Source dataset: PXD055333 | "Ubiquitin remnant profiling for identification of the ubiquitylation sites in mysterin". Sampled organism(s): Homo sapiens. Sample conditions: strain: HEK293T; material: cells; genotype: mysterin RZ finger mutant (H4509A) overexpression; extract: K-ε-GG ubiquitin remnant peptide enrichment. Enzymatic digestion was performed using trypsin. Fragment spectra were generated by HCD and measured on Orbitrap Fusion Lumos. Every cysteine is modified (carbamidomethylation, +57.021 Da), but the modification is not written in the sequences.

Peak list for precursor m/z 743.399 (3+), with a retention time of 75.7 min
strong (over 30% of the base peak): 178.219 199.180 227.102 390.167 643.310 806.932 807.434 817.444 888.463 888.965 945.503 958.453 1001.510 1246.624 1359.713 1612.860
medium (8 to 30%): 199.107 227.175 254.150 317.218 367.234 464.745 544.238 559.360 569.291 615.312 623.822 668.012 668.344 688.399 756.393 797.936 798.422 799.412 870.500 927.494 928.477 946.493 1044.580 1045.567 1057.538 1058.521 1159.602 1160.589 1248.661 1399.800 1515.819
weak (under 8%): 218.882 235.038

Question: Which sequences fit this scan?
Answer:
- LLPEYPGVLSDVQEEK(+114.04)GIK: 99%

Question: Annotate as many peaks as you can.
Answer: 199.107 int(PE-CO), 199.180 a2, 227.102 int(PE), 227.175 b2, 254.150 int(PGV), 317.218 y3, 367.234 int(PGVL), 390.167 int(PEY), 464.745 y7-NH3^2+, 544.238 int(PEYPG), 559.360 y4, 569.291 int(PGVLSD), 615.312 y10-NH3^2+, 623.822 y10^2+, 643.310 int(PEYPGV), 668.012 y17^3+, 688.399 y5, 797.936 y14-H2O^2+, 798.422 y14-NH3^2+, 806.932 y14^2+, 807.434 y14^2+ isotope, 817.444 y6, 888.463 y15^2+, 888.965 y15^2+ isotope, 927.494 y7-H2O, 928.477 y7-NH3, 945.503 y7, 1001.510 y17^2+, 1044.580 y8, 1159.602 y9, 1246.624 y10, 1359.713 y11, 1515.819 y13, 1612.860 y14